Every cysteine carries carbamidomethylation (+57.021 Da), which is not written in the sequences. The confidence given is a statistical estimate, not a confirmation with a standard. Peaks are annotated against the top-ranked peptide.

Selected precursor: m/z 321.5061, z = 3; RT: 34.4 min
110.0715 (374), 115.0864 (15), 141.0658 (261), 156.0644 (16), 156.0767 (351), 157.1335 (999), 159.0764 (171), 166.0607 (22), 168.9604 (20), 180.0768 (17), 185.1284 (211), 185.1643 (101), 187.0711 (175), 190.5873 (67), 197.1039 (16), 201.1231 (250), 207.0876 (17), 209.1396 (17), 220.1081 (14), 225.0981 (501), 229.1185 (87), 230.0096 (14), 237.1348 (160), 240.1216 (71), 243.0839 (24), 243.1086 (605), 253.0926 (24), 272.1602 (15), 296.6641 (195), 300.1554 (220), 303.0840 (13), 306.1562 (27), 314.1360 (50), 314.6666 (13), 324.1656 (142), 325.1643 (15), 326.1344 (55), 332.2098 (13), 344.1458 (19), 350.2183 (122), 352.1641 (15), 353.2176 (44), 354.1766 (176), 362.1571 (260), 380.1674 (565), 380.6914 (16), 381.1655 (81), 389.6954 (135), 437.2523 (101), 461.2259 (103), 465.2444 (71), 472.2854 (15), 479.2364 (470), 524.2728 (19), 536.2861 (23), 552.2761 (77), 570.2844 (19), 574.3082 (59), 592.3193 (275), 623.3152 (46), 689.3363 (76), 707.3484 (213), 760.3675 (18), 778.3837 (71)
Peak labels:
m/z 156.0767: y(1)
m/z 243.1086: y(2)
m/z 380.1674: y(3)
m/z 190.5873: y(3)++
m/z 479.2364: y(4)
m/z 240.1216: y(4)++
m/z 592.3193: y(5)
m/z 296.6641: y(5)++
m/z 707.3484: y(6)
m/z 354.1766: y(6)++
m/z 778.3837: y(7)
m/z 389.6954: y(7)++
m/z 185.1284: b(2)
m/z 225.0981: y(2)-H2O
m/z 362.1571: y(3)-H2O
m/z 461.2259: y(4)-H2O
m/z 574.3082: y(5)-H2O
m/z 689.3363: y(6)-H2O
m/z 760.3675: y(7)-H2O
m/z 380.6914: y(7)-H2O++
m/z 157.1335: a(2)
m/z 159.0764: int. AD-CO
m/z 187.0711: int. AD
m/z 201.1231: int. DL-CO
m/z 209.1396: int. VH-CO
m/z 229.1185: int. DL
m/z 237.1348: int. VH
m/z 300.1554: int. LAD
m/z 306.1562: int. VHS-H2O
m/z 324.1656: int. VHS
m/z 350.2183: int. LVH
m/z 437.2523: int. LVHS
m/z 465.2444: int. DLVH
m/z 110.0715: H immonium
First choice: ALADLVHSH (confident, 99%)
PTMs: none
Molecular formula: C42H67N13O13
Calculated mass: 961.4981 Da
Matched intensity: 87%
Cleavages seen: 7 of 8
Source protein: Ferrochelatase, mitochondrial (FECH, P22830)
Location: 380-388
Organism: Homo sapiens
Measured neutral mass: 961.496 Da
Order not shown by the fragments: A1-L2

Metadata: Sample source (organism): Homo sapiens. Ion dissociation was performed by HCD.